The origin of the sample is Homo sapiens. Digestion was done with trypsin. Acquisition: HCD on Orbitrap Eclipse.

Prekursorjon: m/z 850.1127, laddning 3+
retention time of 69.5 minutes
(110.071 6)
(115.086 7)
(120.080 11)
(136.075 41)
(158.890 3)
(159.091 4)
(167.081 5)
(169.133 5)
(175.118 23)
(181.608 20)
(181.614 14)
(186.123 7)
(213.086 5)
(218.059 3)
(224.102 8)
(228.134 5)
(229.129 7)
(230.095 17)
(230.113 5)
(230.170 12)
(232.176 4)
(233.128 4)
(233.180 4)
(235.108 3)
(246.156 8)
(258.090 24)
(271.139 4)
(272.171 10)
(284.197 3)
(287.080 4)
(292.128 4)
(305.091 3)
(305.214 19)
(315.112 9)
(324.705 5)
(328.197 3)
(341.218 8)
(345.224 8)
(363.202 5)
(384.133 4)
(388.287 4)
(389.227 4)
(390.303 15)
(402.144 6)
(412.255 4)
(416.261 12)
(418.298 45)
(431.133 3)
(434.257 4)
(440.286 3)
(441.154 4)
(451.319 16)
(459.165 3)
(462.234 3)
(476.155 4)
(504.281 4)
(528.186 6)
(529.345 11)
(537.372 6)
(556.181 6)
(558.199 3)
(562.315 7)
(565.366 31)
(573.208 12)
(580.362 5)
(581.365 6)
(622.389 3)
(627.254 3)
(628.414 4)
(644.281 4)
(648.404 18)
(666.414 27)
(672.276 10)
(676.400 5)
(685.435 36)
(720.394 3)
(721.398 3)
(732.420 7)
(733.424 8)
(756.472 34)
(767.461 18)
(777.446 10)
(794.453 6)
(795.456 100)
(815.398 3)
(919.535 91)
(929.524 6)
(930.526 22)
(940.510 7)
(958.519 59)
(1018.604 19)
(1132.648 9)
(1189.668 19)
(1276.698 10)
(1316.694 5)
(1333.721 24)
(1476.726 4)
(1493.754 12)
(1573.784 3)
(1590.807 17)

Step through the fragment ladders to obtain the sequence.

Precursor neutral mass is 2547.316 Da (m/z 850.1127, charge state 3+).

With water plus a proton (19.018) as the starting point, the y ladder from the C-terminus reads:
y1 175.118: +156.100 = R
y2 246.156: +71.038 = A
y3 345.224: +99.068 = V
y4 416.261: +71.037 = A
y5 529.345: +113.084 = L/I
y6 628.414: +99.069 = V
y7 685.435: +57.021 = G
y8 756.472: +71.037 = A
y9 919.535: +163.063 = Y
y10 1018.604: +99.069 = V
y11 1132.648: +114.044 = N
y12 1189.668: +57.020 = G
y13 1276.698: +87.030 = S
y14 1333.721: +57.023 = G
y15 1493.754: +160.033 = C(+57.02)
y16 1590.807: +97.053 = P
Beyond the last y ion, up to the whole peptide (MH+): 957.52 = unidentified residues

b series, N-terminal residue first, counted from a proton (1.007):
b1 418.298: +417.291 = L/I with the terminal +304.21
b2 565.366: +147.068 = F
b3 666.414: +101.048 = T
b4 795.456: +129.042 = E
b5 958.519: +163.063 = Y

Result: (tmtpro)-LFTEYPC(cam)GSGNVYAGVLAVAR, 2547.312 Da (calculated). The masses do not tell L from I, so that choice is not read from the ladders.

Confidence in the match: 99%
Peak labels: 120.080 [imm F]; 136.075 [imm Y]; 175.118 [y1]; 218.059 [int. C(cam)G]; 228.134 [int. AGV]; 229.129 [y2-NH3]; 230.095 [int. PC(cam)-CO]; 235.108 [int. YA]; 246.156 [y2]; 258.090 [int. PC(cam)]; 271.139 [int. GNV]; 284.197 [int. VLA]; 287.080 [int. C(cam)GS-H2O]; 292.128 [int. YAG]; 305.091 [int. C(cam)GS]; 305.214 [whole tag]; 315.112 [int. PC(cam)G]; 328.197 [y3-NH3]; 341.218 [int. AGVL]; 345.224 [y3]; 390.303 [a1]; 402.144 [int. PC(cam)GS]; 416.261 [y4]; 418.298 [b1]; 459.165 [int. PC(cam)GSG]; 529.345 [y5]; 537.372 [a2]; 565.366 [b2]; 573.208 [int. PC(cam)GSGN]; 628.414 [y6]; 648.404 [b3-H2O]; 666.414 [b3]; 685.435 [y7]; 756.472 [y8]; 767.461 [a4]; 777.446 [b4-H2O]; 795.456 [b4]; 919.535 [y9]; 930.526 [a5]; 940.510 [b5-H2O]; 958.519 [b5]; 1018.604 [y10]; 1132.648 [y11]; 1189.668 [y12]; 1276.698 [y13]; 1316.694 [y14-NH3]; 1333.721 [y14]; 1476.726 [y15-NH3]; 1493.754 [y15]; 1573.784 [y16-NH3]; 1590.807 [y16]